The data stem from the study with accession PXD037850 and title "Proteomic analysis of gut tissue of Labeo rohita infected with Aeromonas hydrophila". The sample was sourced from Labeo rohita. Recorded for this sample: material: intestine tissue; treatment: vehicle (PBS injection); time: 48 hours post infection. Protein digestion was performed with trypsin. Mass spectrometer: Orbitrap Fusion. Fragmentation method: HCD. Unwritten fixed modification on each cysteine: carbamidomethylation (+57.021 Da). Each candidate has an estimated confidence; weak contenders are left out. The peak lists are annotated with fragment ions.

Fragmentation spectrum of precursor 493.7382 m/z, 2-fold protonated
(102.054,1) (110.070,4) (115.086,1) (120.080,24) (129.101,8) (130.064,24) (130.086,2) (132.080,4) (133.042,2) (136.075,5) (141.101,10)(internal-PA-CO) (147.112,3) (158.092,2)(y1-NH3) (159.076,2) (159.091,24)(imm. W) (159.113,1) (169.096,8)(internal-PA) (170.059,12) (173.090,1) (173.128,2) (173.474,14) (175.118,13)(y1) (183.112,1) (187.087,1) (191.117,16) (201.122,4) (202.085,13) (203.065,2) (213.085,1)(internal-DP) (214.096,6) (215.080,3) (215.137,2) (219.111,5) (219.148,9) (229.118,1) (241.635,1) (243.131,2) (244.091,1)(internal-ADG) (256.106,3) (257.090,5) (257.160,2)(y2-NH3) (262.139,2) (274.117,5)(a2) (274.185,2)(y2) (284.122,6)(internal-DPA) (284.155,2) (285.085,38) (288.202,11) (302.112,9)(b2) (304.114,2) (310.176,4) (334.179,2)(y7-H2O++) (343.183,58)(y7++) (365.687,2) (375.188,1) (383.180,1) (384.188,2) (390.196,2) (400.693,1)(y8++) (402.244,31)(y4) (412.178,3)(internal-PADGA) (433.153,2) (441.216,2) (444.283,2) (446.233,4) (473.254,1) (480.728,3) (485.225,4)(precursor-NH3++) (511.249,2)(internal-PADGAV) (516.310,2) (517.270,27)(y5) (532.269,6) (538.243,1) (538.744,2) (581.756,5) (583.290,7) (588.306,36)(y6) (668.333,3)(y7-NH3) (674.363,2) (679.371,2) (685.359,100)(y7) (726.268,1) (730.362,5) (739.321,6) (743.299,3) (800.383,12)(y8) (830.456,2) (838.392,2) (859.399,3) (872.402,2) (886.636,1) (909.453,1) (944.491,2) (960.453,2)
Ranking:
* WDPADGAVR [very strong, 99%]
Mods: none; Theoretical neutral mass: 985.4617 Da; Precursor mass error: +0.1 ppm; Share of listed intensity explained: 53%; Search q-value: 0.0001; Residues the ladder does not order: G6-A7